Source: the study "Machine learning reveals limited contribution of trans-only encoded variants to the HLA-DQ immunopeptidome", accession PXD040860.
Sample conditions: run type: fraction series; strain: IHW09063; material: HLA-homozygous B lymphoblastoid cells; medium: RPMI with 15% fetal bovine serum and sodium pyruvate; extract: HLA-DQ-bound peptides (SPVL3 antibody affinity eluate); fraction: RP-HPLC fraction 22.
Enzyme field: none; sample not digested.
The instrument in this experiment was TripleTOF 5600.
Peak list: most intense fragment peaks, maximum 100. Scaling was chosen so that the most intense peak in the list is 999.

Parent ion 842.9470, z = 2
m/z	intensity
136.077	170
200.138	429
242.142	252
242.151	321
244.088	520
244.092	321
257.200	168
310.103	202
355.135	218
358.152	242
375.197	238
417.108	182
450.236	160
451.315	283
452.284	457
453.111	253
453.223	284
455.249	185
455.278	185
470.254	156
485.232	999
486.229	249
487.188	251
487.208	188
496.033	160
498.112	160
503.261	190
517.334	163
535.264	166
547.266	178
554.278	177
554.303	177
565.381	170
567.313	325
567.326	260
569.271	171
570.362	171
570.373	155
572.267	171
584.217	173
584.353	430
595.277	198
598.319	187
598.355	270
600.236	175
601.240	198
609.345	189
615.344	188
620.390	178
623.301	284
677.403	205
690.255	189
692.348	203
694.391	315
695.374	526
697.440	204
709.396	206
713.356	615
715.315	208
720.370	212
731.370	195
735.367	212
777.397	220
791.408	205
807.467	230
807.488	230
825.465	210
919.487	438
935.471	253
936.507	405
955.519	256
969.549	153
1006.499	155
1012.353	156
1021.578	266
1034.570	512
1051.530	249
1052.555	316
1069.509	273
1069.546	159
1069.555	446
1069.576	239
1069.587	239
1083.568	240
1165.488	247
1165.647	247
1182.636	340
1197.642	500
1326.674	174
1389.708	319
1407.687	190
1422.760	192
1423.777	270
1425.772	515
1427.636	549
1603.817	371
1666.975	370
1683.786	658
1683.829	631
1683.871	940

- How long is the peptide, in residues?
  14 residues long.

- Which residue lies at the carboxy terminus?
  L/I, leucine or isoleucine.

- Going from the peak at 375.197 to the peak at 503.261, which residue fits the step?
  They sit 128.064 apart, and that matches glutamine (Q) (residue mass 128.059).

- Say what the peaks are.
  y_3 +DQL (375.197), y_4 +Q (503.261), y_6 +DL (731.370), b_5 (584.353), b_7 +QI (825.465), b_9 +ED (1069.555), b_9++ (535.264), b_10 +L (1182.636), b_12 +QD (1425.772), b_12++ (713.356), b_13++ +Q (777.397), y_2-H2O (242.151), y_3-NH3 (358.152), y_4-H2O (485.232), y_4-NH3 (486.229), y_5-H2O (598.319), y_9-H2O (1083.568), y_12-H2O++ (720.370), b_4-H2O (451.315), b_4-NH3 (452.284), b_5-NH3 (567.313), b_6-H2O (694.391), b_6-NH3 (695.374), b_7-H2O (807.467), b_8-H2O (936.507), b_9-H2O (1051.530), b_9-NH3 (1052.555), b_10-NH3 (1165.647), b_12-H2O (1407.687), a_2 (200.138)

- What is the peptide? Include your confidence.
  QVKIDQIEDLQDQL 0.99

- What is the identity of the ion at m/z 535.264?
  At m/z 535.264 the ion is b_9++, which denotes the first 9 residues (QVKIDQIED), charge 2+.

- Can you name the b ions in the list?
  b5, b7, b9, b10, b12 and b13.

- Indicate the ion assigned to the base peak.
  m/z 485.232, ion y_4-H2O, the last 4 residues (QDQL), charge 1+ after loss of water.